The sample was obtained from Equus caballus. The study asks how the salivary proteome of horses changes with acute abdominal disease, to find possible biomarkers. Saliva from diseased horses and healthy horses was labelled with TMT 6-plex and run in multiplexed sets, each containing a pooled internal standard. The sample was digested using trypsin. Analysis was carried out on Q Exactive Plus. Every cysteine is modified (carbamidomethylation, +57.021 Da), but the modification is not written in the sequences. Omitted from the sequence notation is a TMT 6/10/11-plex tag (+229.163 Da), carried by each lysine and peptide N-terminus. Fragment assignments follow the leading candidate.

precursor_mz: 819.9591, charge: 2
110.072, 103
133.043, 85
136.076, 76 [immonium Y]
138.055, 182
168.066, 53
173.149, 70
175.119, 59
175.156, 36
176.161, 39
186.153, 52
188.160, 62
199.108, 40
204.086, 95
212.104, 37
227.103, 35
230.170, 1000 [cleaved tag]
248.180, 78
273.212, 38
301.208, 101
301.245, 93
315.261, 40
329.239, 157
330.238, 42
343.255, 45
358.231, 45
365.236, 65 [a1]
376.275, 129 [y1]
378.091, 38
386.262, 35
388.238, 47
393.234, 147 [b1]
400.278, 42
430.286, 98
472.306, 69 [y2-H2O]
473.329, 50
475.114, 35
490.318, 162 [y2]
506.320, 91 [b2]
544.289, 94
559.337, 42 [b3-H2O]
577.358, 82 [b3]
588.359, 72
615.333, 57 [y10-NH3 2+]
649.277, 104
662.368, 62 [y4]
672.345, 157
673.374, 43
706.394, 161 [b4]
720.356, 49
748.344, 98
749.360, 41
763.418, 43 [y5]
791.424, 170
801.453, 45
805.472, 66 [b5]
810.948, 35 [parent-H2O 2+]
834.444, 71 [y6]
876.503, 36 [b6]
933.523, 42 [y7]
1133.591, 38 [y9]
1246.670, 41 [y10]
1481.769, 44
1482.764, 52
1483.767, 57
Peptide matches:
- YLAEVATGDNK (99%)
Modifications: only the fixed ones; Theoretical neutral mass: 1637.9030 Da; Share of listed intensity explained: 46%; Bond coverage: 9 of 10; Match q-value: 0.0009; Measured neutral mass: 1637.904 Da; Order taken from the database: G8-D9